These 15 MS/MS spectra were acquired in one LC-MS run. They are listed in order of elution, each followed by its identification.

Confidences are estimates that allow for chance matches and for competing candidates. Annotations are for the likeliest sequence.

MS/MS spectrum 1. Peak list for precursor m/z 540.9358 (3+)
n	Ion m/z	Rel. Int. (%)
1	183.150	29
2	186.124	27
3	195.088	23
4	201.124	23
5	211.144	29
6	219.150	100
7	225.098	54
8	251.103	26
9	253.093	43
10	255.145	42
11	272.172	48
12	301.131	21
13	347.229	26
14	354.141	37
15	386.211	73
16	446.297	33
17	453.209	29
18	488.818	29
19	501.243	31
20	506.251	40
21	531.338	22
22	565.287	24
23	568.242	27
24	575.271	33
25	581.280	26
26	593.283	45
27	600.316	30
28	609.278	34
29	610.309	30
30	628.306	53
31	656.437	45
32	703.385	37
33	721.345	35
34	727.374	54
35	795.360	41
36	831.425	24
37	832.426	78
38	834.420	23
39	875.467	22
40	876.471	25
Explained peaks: y5 (628.306), y6 (727.374), b5 (609.278), b6 (795.360), y3-H2O (386.211), a2 (201.124), a5 (581.280)
Proposed peptide: LDHGWWVVSHEQK 0.90

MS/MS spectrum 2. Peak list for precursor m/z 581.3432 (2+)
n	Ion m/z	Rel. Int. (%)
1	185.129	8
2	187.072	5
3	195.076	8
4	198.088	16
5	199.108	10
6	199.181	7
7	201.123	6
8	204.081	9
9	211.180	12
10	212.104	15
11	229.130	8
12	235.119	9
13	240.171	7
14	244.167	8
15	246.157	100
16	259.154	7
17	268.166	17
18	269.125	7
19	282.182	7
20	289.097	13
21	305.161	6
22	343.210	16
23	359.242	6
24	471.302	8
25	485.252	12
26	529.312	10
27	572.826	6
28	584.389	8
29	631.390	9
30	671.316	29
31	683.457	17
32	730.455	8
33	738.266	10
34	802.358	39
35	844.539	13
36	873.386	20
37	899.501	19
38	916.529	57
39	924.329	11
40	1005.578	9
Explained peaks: y2 (246.157), y9 (1005.578), b5 (631.390), b6 (730.455), b8 (916.529), y2-NH3 (229.130), b8-NH3 (899.501), precursor-NH3^2 (572.826)
Proposed peptide: RFITLVADAR 0.90

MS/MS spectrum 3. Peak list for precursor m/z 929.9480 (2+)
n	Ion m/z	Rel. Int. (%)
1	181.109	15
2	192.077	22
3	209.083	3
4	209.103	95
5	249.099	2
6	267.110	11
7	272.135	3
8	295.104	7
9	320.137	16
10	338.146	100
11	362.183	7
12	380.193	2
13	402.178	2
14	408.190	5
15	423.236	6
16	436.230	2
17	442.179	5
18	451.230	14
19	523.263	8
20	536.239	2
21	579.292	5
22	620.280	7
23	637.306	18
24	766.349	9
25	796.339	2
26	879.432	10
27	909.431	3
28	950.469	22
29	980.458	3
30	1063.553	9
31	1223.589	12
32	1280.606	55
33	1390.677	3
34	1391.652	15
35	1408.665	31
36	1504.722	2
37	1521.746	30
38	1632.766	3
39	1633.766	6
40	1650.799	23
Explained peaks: y3 (436.230), y4 (523.263), y5 (637.306), y6 (766.349), y7 (879.432), y8 (950.469), y9 (1063.553), y10 (1223.589), y11 (1280.606), y12 (1408.665), y13 (1521.746), y14 (1650.799), b2 (209.103), b3 (338.146), b4 (451.230), b5 (579.292), b7 (796.339), b8 (909.431), b9 (980.458), y2-NH3 (272.135), y5-NH3 (620.280), y13-NH3 (1504.722), y14-NH3 (1633.766), b3-H2O (320.137), a2 (181.109), a4 (423.236), int HE-H2O (249.099), int HE (267.110), int HEI-H2O (362.183), int HEI (380.193), int GC(cam)IA (402.178)
Proposed peptide: AHEIQGC(cam)IALENSFNR 0.99

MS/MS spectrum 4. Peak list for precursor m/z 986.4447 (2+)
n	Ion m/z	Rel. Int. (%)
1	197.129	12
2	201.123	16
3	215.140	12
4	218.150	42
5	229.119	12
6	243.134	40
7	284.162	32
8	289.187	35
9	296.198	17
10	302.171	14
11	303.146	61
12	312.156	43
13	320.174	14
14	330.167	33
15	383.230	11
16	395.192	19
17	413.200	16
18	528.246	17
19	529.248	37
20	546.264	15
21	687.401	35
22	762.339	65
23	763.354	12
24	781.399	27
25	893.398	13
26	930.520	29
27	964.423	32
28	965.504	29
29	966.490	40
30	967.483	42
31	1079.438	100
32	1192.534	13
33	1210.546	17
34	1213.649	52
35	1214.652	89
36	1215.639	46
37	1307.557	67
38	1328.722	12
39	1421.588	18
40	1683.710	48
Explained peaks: y2 (218.150), y3 (289.187), y11 (1210.546), b2 (320.174), b4 (546.264), b6 (762.339), b7 (893.398), b8 (964.423), b9 (1079.438), b10 (1192.534), b11 (1307.557), b12 (1421.588), b14 (1683.710), y2-NH3 (201.123), b2-NH3 (303.146), b4-H2O (528.246), b4-NH3 (529.248), int DL (229.119)
Proposed peptide: YRPETDMADLDNFDAAK 0.99

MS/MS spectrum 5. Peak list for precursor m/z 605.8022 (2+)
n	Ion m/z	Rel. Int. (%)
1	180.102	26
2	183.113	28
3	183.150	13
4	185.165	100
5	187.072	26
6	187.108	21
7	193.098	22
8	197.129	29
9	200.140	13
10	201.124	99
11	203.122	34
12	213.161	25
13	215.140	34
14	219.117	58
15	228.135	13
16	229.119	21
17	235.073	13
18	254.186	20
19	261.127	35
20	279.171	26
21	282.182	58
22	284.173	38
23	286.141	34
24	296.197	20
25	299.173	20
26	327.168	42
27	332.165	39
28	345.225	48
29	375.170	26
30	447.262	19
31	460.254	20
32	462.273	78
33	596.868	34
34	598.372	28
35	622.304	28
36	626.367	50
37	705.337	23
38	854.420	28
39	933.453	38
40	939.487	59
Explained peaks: y2 (284.173), y6 (854.420), b2 (187.072), b3 (286.141)
Proposed peptide: ADVAFEFFHK 0.90

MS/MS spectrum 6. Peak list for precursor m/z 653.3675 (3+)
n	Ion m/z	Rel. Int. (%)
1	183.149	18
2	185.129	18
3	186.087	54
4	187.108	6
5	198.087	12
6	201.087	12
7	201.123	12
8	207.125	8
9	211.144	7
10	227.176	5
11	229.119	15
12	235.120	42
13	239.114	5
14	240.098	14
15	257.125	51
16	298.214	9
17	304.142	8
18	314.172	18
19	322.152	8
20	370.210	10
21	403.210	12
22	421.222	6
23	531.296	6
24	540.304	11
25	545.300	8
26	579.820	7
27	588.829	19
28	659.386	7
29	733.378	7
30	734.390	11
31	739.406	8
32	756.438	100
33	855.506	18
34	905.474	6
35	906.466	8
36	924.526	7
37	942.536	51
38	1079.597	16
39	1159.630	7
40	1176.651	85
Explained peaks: y6 (659.386), y7 (756.438), y8 (855.506), y9 (942.536), y10 (1079.597), y10^2 (540.304), y11 (1176.651), y11^2 (588.829), b2 (186.087), b3 (257.125), b4 (370.210), y7-NH3 (739.406), y9-H2O (924.526), y10-H2O^2 (531.296), y11-NH3 (1159.630), y11-H2O^2 (579.820), b3-H2O (239.114), b3-NH3 (240.098), int AL (185.129), int SV (187.108), int AE (201.087), int VT (201.123), int PH-CO (207.125), int LL (227.176), int EV (229.119), int PH (235.120), int ALL (298.214), int PHS-H2O (304.142), int LAE (314.172), int PHS (322.152), int VPHS (421.222)
Proposed peptide: NAALLAEVPHSVPAVTVNR 0.99

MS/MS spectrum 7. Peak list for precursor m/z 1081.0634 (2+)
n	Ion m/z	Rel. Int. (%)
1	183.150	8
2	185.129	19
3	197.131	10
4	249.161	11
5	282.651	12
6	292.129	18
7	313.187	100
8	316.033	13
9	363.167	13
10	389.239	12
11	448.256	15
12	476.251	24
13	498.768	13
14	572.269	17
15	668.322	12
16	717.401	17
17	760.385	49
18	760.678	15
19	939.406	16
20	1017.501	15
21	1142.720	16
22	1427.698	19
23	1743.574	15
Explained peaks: y3 (389.239), y6 (760.385), b2 (185.129), b3 (313.187), b4 (476.251), b6 (717.401), y12-NH3 (1427.698), a4 (448.256), int QY (292.129), int AQY (363.167)
Proposed peptide: LAQYIQQVDDKVNQELEK 0.90

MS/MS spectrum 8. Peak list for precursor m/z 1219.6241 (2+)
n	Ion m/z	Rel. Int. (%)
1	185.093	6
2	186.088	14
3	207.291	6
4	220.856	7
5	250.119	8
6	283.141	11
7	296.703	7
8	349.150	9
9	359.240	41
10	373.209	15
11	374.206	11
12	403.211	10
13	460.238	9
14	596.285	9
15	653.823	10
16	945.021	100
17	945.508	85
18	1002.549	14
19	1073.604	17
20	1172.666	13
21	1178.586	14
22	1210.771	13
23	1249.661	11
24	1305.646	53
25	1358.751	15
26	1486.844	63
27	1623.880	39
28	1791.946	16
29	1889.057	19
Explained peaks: y3 (359.240), y9 (1002.549), y10 (1073.604), y11 (1172.666), y13 (1358.751), y15 (1486.844), y16 (1623.880), y18 (1791.946), y19 (1889.057), y19^2 (945.021), b2 (186.088), b3 (349.150), int PPAH (403.211)
Proposed peptide: ANYSNPPAHGASVVATILSNDALR 0.90

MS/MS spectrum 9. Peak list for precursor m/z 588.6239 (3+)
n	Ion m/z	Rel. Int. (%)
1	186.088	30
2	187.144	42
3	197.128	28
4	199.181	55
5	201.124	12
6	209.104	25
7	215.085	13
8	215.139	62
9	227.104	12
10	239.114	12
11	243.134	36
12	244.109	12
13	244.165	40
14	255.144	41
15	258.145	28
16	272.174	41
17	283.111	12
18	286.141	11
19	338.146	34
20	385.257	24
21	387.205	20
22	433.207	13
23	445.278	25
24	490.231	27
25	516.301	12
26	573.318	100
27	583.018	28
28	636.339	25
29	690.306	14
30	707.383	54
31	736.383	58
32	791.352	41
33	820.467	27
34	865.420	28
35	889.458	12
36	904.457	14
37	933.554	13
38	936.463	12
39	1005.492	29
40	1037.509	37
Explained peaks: y2 (272.174), y3 (385.257), y4 (516.301), y5 (573.318), y6 (736.383), y7 (865.420), y8 (936.463), y9 (1037.509), b2 (186.088), y2-NH3 (255.144)
Proposed peptide: GQGQGWITAEYGMLPR 0.99

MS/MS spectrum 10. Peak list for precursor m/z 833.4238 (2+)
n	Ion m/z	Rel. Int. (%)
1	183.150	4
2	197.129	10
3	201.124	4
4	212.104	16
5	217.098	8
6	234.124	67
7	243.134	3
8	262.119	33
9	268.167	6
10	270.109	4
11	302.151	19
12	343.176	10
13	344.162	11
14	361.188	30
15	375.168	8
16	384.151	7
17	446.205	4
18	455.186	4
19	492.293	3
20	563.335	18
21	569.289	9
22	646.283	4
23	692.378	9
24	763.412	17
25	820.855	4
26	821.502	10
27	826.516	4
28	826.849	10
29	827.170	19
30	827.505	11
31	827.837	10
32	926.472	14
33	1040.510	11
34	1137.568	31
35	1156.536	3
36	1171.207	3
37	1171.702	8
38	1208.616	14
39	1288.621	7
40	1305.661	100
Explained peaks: y4 (492.293), y5 (563.335), y6 (692.378), y7 (763.412), y8 (926.472), y9 (1040.510), y10 (1137.568), y10^2 (569.289), y11 (1208.616), y12 (1305.661), b2 (262.119), b3 (361.188), y12-NH3 (1288.621), b3-H2O (343.176), b3-NH3 (344.162), b11-H2O (1156.536), a2 (234.124), int VP (197.129), int PN (212.104), int VPA (268.167), int PNY (375.168), int APNY (446.205), int PNYAEA (646.283)
Proposed peptide: NFVPAPNYAEAFLGR 0.99

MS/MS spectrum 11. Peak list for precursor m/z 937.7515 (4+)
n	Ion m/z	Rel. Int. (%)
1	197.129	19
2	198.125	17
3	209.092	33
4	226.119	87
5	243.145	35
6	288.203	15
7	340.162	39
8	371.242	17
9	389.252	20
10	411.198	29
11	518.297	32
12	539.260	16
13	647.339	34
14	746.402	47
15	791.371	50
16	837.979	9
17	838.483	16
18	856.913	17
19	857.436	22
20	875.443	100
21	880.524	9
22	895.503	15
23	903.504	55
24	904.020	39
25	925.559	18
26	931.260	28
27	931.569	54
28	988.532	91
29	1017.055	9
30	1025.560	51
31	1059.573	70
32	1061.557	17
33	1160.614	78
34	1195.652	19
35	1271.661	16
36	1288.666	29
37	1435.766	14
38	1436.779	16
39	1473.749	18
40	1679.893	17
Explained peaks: y2 (288.203), y3 (389.252), y4 (518.297), y5 (647.339), y6 (746.402), y7 (875.443), y8 (988.532), y9 (1059.573), y10 (1160.614), y11 (1288.666), y13 (1473.749), b2 (243.145), b3 (371.242), b16^2 (837.979), b17^2 (903.504), b19^2 (1025.560), y7-H2O (857.436), y11-NH3 (1271.661), b2-NH3 (226.119), b19-NH3^2 (1017.055), int PV (197.129), int PQN (340.162), int PQNA (411.198), int PQNAQ (539.260), b16^2 13C (838.483)
Proposed peptide: NKKPVVALESTIISHGMPFPQNAQTAIEVEETIR 0.90

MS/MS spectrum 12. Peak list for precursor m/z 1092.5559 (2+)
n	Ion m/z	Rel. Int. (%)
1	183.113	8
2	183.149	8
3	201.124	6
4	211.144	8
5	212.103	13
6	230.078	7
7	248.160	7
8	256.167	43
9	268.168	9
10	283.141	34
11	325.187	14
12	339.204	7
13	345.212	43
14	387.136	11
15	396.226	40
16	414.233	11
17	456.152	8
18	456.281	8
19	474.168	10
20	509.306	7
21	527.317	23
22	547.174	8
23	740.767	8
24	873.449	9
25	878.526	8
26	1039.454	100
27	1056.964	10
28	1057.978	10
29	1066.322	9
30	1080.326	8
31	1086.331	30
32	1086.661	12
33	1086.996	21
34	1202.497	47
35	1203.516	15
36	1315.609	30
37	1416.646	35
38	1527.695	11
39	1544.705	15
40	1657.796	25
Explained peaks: y8 (1039.454), y9 (1202.497), y10 (1315.609), y11 (1416.646), y12 (1544.705), y13 (1657.796), b3 (256.167), b5 (456.281), b6 (527.317), y12-NH3 (1527.695), b6-H2O (509.306), int IS-H2O (183.113), int IS (201.124), int PEC(cam) (387.136), int ALQT (414.233), int PEC(cam)S (474.168)
Proposed peptide: AALISALQTLYPEC(cam)SIYDR 0.90

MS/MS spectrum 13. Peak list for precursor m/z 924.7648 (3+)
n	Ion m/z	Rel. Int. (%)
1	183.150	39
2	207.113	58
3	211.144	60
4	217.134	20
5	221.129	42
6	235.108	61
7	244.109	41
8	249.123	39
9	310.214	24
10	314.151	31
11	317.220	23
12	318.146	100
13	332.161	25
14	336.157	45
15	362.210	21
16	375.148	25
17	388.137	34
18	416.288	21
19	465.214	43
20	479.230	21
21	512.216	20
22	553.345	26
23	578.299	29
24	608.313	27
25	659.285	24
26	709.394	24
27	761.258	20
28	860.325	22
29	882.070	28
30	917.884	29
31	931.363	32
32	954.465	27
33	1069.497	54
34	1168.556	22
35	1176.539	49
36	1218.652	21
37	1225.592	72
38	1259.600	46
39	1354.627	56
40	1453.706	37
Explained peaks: y3 (317.220), y4 (416.288), y5 (553.345), y10 (1176.539), b2 (235.108), b3 (336.157), b3-H2O (318.146), b4-H2O (465.214), b5-H2O (578.299), a2 (207.113), int TFI (362.210), int WGM (375.148)
Proposed peptide: AYTFIWGMVGENQVFDDMDHVAVK 0.90

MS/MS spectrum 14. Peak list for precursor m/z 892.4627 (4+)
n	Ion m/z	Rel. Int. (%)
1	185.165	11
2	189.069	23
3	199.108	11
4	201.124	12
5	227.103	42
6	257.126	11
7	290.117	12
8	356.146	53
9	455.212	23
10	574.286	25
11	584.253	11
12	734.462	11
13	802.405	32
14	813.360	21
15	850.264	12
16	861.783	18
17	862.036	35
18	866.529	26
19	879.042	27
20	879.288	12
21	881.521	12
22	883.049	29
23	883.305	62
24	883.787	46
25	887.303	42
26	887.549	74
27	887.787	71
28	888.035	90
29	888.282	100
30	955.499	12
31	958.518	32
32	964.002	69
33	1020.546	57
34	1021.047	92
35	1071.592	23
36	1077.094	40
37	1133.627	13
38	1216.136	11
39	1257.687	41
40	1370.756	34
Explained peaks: y7 (802.405), y8 (958.518), y9 (1071.592), y10 (1257.687), y11 (1370.756), y16^2 (964.002), y17^2 (1020.546), y18^2 (1077.094), y19^2 (1133.627), b2 (189.069), b3 (290.117), y16-NH3^2 (955.499), int GAQ (257.126), int PEE (356.146), int PEEV (455.212), int PEEVE (584.253), y17^2 13C (1021.047)
Proposed peptide: GMTPEEVEATGAQIILGNTFHLWLRPGQEIMK 0.90

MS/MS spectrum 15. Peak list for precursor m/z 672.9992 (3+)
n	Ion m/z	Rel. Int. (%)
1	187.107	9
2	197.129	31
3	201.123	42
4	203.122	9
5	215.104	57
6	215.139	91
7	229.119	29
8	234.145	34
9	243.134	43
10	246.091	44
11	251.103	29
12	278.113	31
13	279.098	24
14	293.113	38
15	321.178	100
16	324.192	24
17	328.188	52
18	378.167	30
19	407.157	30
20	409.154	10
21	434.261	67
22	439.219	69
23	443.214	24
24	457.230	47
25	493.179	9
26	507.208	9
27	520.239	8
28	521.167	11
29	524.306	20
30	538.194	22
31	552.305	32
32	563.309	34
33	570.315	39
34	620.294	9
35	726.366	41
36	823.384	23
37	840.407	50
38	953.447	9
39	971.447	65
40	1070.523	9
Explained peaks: y2 (234.145), y3 (321.178), y4 (434.261), y5 (563.309), y6 (726.366), y7 (840.407), y8 (971.447), y9 (1070.523), b2 (243.134), b4 (457.230), b5 (570.315), y7-NH3 (823.384), y8-H2O (953.447), b3-H2O (324.192), b4-H2O (439.219), b5-H2O (552.305), a2 (215.139), int VD-CO (187.107), int IS (201.123), int VD (215.104), int DI (229.119), int MN (246.091), int DY-CO (251.103), int NY (278.113), int DY (279.098), int YE (293.113), int IVD (328.188), int VDY (378.167), int NYE (407.157), int MNY (409.154), int DIVD (443.214), int NYEI (520.239), int MNYE (538.194)
Proposed peptide: EIVDIVDYVMNYEISSK 0.99

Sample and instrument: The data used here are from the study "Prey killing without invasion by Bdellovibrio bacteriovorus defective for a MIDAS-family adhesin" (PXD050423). Proteomics of empty E. coli prey bdelloplasts left after predation by a Bdellovibrio bacteriovorus mutant lacking the MIDAS adhesin gene bd0875. The aim was to show that predator proteins secreted during failed invasion remain in the dead prey. A single enriched sample was analysed. Recorded for this sample: organism: Escherichia coli prey with Bdellovibrio bacteriovorus predator; strain: B. bacteriovorus HD100 Δbd0875 on E. coli S17-1; material: empty bdelloplasts enriched by Percoll gradient; genotype: predator deletion of bd0875 (MIDAS adhesin). Cleavage enzyme: trypsin. The instrument in this experiment was Q Exactive; ions were fragmented by HCD.